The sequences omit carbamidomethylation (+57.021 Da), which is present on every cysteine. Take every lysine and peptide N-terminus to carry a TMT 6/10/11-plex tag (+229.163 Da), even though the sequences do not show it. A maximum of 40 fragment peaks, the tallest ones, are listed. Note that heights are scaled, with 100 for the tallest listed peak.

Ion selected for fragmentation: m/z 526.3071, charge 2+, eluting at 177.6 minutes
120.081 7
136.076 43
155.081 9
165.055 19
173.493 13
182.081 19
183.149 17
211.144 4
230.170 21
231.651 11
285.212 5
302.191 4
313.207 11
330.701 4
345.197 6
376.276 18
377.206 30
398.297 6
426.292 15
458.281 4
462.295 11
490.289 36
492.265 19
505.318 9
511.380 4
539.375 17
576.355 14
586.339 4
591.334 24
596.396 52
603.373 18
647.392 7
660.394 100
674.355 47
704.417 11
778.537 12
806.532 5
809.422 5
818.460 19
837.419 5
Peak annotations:
b4: 660.394
b4-CH4SO: 596.396
immonium Y: 136.076
b2: 490.289
b1: 377.206
whole tag: 230.170
y1: 182.081
b3: 603.373
b3-CH4SO: 539.375
b2-CH4SO: 426.292
a2: 462.295
b6-CH4SO: 806.532
Best candidate: M(ox)ILGPLY - very high, 99%
Mods: oxidation on M1; Elemental formula: C47[13C]4H83N8[15N]O12S; Calculated monoisotopic mass: 1050.5986 Da; Bonds covered: 5 of 6; Neutral mass: 1050.600 Da; Stretches of unproven order: P5-L6

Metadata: The sample derives from Sus scrofa domesticus. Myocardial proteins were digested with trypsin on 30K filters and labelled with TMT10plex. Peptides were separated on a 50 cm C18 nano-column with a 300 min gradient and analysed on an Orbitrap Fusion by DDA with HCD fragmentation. The sample: strain: Large White; material: myocardial tissue. Digestion enzyme: trypsin. Note that the data were acquired on Orbitrap Fusion with HCD fragmentation.